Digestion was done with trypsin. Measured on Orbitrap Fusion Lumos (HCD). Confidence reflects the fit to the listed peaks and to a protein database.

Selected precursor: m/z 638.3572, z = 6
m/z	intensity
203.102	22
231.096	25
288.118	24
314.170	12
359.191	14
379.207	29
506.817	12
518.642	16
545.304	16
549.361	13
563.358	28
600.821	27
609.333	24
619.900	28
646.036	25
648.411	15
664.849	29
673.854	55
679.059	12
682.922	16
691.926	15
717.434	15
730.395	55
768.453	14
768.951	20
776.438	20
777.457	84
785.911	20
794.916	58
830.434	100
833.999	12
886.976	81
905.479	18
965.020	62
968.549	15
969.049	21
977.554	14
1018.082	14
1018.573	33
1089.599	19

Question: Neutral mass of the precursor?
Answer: Multiplying (m/z − 1.00728) by 6 gives a neutral mass of 3824.100 Da.

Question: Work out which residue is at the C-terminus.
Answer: Lysine (K).

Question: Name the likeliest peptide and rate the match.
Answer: GLAHPLKPVVLLGSNGLTEGVLAEIEQALEHHELIK (99%)

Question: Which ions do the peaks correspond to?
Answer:
| m/z | ion |
|---|---|
| 203.102 | TE-CO internal |
| 231.096 | TE internal |
| 288.118 | TEG internal |
| 314.170 | LAE internal |
| 379.207 | b4 |
| 506.817 | b10 2+ |
| 518.642 | b16 3+ |
| 545.304 | y9 2+ |
| 563.358 | b11 2+ |
| 600.821 | y10-NH3 2+ |
| 609.333 | y10 2+ |
| 619.900 | b12 2+ |
| 648.411 | b13 2+ |
| 664.849 | y11-H2O 2+ |
| 673.854 | y11 2+ |
| 682.922 | b14-H2O 2+ |
| 691.926 | b14 2+ |
| 717.434 | b7 |
| 730.395 | y12 2+ |
| 768.453 | b16-H2O 2+ |
| 768.951 | b16-NH3 2+ |
| 776.438 | y6 |
| 777.457 | b16 2+ |
| 785.911 | y13-H2O 2+ |
| 794.916 | y13 2+ |
| 830.434 | y14 2+ |
| 833.999 | b17 2+ |
| 886.976 | y15 2+ |
| 905.479 | y7 |
| 965.020 | y17 2+ |
| 968.549 | b20-H2O 2+ |
| 969.049 | b20-NH3 2+ |
| 977.554 | b20 2+ |
| 1018.082 | b21-H2O 2+ |
| 1018.573 | y8 |
| 1089.599 | y9 |

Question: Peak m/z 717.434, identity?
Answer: The signal at m/z 717.434 corresponds to b7, namely the first 7 residues (GLAHPLK), charge 1+.

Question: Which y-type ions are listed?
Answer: y6, y7, y8, y9, y10, y11, y12, y13, y14, y15 and y17.

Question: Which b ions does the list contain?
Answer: b4, b7, b10, b11, b12, b13, b14, b16, b17 and b20.